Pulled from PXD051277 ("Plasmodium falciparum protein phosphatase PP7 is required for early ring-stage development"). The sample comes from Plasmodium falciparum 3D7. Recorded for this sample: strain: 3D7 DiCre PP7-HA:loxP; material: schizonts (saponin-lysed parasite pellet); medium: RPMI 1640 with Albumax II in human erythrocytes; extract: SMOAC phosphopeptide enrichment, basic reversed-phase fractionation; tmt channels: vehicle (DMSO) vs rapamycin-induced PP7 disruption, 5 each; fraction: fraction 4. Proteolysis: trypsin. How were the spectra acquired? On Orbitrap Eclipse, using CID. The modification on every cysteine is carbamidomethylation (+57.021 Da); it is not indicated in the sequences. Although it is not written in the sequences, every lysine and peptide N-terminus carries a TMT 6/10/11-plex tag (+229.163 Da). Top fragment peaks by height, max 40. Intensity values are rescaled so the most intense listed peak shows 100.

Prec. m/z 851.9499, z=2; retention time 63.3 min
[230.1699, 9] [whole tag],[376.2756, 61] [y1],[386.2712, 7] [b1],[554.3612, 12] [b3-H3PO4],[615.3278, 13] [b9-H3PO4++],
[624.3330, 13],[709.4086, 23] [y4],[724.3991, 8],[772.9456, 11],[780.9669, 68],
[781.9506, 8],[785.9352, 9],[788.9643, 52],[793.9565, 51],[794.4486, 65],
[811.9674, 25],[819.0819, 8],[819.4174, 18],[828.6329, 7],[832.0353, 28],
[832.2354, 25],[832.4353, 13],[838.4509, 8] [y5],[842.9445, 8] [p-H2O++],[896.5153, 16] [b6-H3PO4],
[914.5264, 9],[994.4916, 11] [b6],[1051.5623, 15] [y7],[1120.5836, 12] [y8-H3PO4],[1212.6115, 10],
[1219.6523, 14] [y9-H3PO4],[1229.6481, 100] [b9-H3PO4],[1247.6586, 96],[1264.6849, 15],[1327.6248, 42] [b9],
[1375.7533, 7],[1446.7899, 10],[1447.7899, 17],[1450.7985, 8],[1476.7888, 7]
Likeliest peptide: RVS(ph)NVEAFDK
How sure: 99%
Modifications: phosphorylation on S3
Formula: C66[13C]8H122N17[15N]2O24P
Mass error: -0.3 ppm
Explained intensity: 37%
Cleavages seen: 5 of 9
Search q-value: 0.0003
Organism: Plasmodium falciparum
Neutral mass: 1701.885 Da
Residues the ladder does not order: V2-S3, N4-V5, A7-D9